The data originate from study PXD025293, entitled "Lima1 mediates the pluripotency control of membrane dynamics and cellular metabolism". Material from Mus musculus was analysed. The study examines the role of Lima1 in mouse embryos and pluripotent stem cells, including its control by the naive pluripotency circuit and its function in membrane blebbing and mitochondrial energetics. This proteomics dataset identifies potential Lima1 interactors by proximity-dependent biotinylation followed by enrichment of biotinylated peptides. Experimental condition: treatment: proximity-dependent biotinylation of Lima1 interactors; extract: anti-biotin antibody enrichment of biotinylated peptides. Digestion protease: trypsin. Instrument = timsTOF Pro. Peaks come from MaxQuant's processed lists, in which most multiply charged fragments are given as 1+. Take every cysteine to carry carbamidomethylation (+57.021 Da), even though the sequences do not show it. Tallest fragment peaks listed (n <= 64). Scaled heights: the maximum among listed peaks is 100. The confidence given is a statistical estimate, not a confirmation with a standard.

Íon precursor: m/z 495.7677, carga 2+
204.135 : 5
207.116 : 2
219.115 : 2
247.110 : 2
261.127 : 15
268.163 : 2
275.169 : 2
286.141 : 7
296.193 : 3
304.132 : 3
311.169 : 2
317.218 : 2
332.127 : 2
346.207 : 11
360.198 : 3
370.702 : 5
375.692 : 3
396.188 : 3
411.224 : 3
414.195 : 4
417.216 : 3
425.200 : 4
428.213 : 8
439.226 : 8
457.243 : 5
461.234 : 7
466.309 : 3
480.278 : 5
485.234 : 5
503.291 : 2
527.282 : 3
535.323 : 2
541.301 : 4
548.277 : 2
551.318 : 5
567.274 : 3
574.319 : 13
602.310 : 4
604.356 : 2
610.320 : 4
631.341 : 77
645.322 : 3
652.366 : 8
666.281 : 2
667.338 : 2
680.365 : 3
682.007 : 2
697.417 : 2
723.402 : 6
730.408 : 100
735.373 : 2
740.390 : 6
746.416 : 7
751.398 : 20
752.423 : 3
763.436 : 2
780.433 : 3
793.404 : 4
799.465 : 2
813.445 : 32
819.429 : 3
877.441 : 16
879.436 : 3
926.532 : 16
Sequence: LM[+15.9949]VGLDAAGK
Probability: 0.99
Mods: oxidation on M2 | Molecular formula: C42H75N11O14S | Monoisotopic mass: 989.5216 Da | Error: -0.7 ppm | Bond coverage: 8 of 9 | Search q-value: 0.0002 | Measured neutral mass: 989.521 Da | Termini: one end was not made by the enzyme | Residues whose order the peaks leave open: G9-K10
Peak assignments: {"y2": 204.135, "y3": 275.169, "y4": 346.207, "y5": 461.234, "y6": 574.319, "y7": 631.341, "y8": 730.408, "y9": 877.441, "y9++": 439.226, "b2": 261.127, "b3": 360.198, "b4": 417.216, "b6": 645.322, "y9-CH4SO": 813.445, "b7-CH4SO": 652.366, "b8-CH4SO": 723.402, "int M[+15.9949]V-CO": 219.115, "int M[+15.9949]V": 247.110, "int GLD": 286.141, "int M[+15.9949]VG": 304.132}